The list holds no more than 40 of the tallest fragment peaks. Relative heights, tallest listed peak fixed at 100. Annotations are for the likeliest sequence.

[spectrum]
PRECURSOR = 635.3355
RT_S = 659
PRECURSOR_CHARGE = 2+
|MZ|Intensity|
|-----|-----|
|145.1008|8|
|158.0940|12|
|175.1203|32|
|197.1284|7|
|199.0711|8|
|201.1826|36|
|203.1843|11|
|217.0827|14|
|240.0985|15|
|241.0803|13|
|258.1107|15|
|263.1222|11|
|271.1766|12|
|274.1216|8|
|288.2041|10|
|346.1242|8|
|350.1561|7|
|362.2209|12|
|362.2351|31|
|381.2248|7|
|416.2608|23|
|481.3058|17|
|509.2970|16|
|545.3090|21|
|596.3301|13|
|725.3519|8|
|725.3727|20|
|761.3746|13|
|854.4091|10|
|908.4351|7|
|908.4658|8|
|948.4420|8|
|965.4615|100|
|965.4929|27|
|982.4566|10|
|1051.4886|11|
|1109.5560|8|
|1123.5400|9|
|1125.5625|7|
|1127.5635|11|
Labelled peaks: y_1-NH3 158.0940, y_1 175.1203, int(SE-H2O) 199.0711, int(SE) 217.0827, y_2-NH3 271.1766, y_2 288.2041, int(SEE) 346.1242, b_1 362.2351, y_3 416.2608, a_2 481.3058, b_2 509.2970, y_4 545.3090, b_3 596.3301, b_4 725.3727, y_6 761.3746, b_5 854.4091, y_7 908.4351, b_6-NH3 965.4615, b_6 982.4566
Rank 1: [iTRAQ8plex]-GFSEEQLR - confident
PTMs: an iTRAQ 8-plex tag on the N-terminus; Matched intensity: 60%; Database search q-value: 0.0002; Measured neutral mass: 1268.656 Da; Stretches of unproven order: none

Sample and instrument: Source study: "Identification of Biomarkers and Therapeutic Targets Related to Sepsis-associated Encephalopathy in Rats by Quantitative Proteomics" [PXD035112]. Sample source (organism): Rattus norvegicus. Recorded for this sample: strain: Sprague-Dawley; material: whole brain tissue; time: 24 h after surgery; mixed groups: cecal ligation and puncture sepsis and sham surgery. Cleaved with trypsin. The peptides were measured on TripleTOF 5600.